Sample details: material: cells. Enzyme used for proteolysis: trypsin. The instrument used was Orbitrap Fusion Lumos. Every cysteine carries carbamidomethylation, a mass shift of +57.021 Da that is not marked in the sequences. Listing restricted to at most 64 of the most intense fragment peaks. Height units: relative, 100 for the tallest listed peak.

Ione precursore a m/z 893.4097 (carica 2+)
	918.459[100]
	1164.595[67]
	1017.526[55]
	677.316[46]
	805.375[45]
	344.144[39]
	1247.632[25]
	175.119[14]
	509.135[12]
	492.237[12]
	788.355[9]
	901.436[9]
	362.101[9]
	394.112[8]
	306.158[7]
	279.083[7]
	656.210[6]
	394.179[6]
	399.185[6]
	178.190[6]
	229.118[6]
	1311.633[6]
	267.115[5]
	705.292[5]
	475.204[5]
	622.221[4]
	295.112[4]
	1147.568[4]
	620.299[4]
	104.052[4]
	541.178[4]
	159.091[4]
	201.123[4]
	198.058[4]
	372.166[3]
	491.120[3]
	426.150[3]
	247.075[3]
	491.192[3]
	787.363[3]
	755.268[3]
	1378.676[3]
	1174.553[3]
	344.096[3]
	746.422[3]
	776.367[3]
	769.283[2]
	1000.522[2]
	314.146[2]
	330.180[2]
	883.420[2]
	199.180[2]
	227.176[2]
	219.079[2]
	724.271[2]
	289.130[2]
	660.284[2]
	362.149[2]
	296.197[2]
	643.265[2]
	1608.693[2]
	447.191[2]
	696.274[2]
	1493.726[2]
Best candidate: IDDMM[Oxidation]FVLQGQWMR
Confidence: 98%
Modifications: oxidation on M5
Chemical formula: C78H120N20O22S3
Calculated monoisotopic mass: 1784.8048 Da
Share of listed intensity explained: 88%
Backbone bonds with an ion: 12 of 13
Residues the ladder does not order: I1-D2
Matched peaks: 104.05 is immonium M; 159.09 is immonium W; 175.12 is y1; 201.12 is a2; 219.08 is internal DM-CO; 229.12 is b2; 247.08 is internal DM; 267.12 is internal M[Oxidation]F-CO; 279.08 is internal MM[Oxidation]; 289.13 is y2-NH3; 295.11 is internal M[Oxidation]F; 306.16 is y2; 314.15 is internal QGQ; 344.14 is b3; 362.10 is internal DDM; 372.17 is internal GQW; 394.11 is internal DMM[Oxidation]; 394.18 is internal M[Oxidation]FV; 426.15 is internal MM[Oxidation]F; 492.24 is y3; 509.14 is internal DDMM[Oxidation]; 541.18 is internal DMM[Oxidation]F; 620.30 is y4; 622.22 is b5; 660.28 is y5-NH3; 677.32 is y5; 705.29 is b6-CH4SO; 769.28 is b6; 788.36 is y6-NH3; 805.38 is y6; 901.44 is y7-NH3; 918.46 is y7; 1017.53 is y8; 1147.57 is y9-NH3; 1164.60 is y9; 1247.63 is y10-CH4SO; 1311.63 is y10; 1378.68 is y11-CH4SO